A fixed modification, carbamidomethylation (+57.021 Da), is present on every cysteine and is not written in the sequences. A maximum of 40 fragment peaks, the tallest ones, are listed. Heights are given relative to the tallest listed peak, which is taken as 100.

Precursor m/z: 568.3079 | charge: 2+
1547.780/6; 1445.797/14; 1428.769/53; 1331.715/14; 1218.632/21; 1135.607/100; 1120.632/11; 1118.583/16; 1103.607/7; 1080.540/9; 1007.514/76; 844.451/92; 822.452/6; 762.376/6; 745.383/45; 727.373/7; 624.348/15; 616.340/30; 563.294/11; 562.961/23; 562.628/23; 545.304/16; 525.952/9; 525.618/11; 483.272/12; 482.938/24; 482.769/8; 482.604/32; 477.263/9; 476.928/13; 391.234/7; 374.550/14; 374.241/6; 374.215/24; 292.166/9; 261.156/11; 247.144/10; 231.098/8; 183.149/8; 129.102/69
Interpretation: KYVEAGNLGGK
Assignment confidence: 0.99
Formula: C50H82N14O16
Calculated mass: 1134.6033 Da
Cleavages seen: 7 of 10
Order not fixed by the main ion series: G6-N7, G9-K11
Assignments:
1547.780/6 <unassigned>; 1445.797/14 <unassigned>; 1428.769/53 <unassigned>; 1331.715/14 <unassigned>; 1218.632/21 <unassigned>; 1135.607/100 <precursor>; 1120.632/11 <unassigned>; 1118.583/16 <unassigned>; 1103.607/7 <unassigned>; 1080.540/9 <unassigned>; 1007.514/76 <y10>; 844.451/92 <y9>; 822.452/6 <unassigned>; 762.376/6 <b7>; 745.383/45 <y8>; 727.373/7 <y8-H2O>; 624.348/15 <unassigned>; 616.340/30 <y7>; 563.294/11 <unassigned>; 562.961/23 <unassigned>; 562.628/23 <unassigned>; 545.304/16 <y6>; 525.952/9 <unassigned>; 525.618/11 <unassigned>; 483.272/12 <unassigned>; 482.938/24 <unassigned>; 482.769/8 <unassigned>; 482.604/32 <unassigned>; 477.263/9 <unassigned>; 476.928/13 <unassigned>; 391.234/7 <b3>; 374.550/14 <unassigned>; 374.241/6 <y4>; 374.215/24 <unassigned>; 292.166/9 <b2>; 261.156/11 <y3>; 247.144/10 <unassigned>; 231.098/8 <unassigned>; 183.149/8 <unassigned>; 129.102/69 <y1-H2O>

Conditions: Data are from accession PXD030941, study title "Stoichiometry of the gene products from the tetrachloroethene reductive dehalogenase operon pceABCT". The protease used was trypsin. Run on Orbitrap Exploris 480.